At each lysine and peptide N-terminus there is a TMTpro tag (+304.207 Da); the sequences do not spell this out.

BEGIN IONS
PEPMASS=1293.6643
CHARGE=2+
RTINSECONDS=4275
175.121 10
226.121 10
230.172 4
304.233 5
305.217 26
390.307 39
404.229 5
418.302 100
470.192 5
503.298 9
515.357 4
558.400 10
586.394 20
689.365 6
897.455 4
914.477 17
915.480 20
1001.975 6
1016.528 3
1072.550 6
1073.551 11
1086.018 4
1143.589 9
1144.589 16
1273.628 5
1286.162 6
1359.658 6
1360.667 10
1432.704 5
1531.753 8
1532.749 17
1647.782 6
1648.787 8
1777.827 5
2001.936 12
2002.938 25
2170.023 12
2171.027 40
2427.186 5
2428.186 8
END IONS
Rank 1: LPAPQEDTASEAGTPQGEVQTR [confident]
Mass error: +9.5 ppm; Matched intensity: 60%; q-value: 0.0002; Organism: Mus musculus
Fragment matches:
m/z 175.12: y1
m/z 226.12: int PQ
m/z 305.22: whole tag
m/z 390.31: a1
m/z 404.23: y3
m/z 418.30: b1
m/z 470.19: int PQED
m/z 503.30: y4
m/z 515.36: b2
m/z 558.40: a3
m/z 586.39: b3
m/z 689.37: y6
m/z 897.46: y8-17
m/z 914.48: y8
m/z 915.48: y8 M+1
m/z 1072.55: y10
m/z 1143.59: y11
m/z 1359.66: y13
m/z 1531.75: y15

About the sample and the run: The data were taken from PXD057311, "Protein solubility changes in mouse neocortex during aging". Taxon: Mus musculus. Digestion protease: trypsin. The peptide ions were fragmented by HCD; the mass spectrometer was Orbitrap Exploris 480.